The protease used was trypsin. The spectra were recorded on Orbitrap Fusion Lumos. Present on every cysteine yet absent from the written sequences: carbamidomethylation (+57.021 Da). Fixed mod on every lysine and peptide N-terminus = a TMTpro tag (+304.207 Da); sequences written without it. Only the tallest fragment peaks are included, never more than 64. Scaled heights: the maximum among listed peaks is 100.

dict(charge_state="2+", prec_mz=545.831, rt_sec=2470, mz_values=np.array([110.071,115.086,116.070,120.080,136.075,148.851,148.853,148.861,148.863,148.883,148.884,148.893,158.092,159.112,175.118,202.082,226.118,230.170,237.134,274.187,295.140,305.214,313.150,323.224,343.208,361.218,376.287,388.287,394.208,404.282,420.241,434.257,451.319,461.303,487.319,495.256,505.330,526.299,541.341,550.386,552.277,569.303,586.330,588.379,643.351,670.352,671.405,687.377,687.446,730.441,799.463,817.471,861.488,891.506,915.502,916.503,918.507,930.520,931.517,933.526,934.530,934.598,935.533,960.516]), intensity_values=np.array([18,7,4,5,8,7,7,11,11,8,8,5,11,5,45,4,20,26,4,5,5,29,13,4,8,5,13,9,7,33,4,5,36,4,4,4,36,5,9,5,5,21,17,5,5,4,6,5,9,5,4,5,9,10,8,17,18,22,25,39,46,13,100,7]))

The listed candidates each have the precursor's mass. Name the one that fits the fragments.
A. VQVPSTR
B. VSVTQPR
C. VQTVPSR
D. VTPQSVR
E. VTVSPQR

Result: D, VTPQSVR. Series b and y, matched ions: 3 for A, 3 for B, 3 for C, 9 for D and 5 for E.

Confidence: high
Interpreted peaks: y1-NH3 = 158.092 | y1 = 175.118 | y2 = 274.187 | internal PQS-H2O = 295.140 | tag ion = 305.214 | internal PQS = 313.150 | y3-H2O = 343.208 | y3 = 361.218 | a1 = 376.287 | b1 = 404.282 | b2-H2O = 487.319 | b2 = 505.330 | y5-NH3 = 569.303 | y5 = 586.330 | y6-NH3 = 670.352 | y6 = 687.377 | b4 = 730.441 | b5-H2O = 799.463 | b5 = 817.471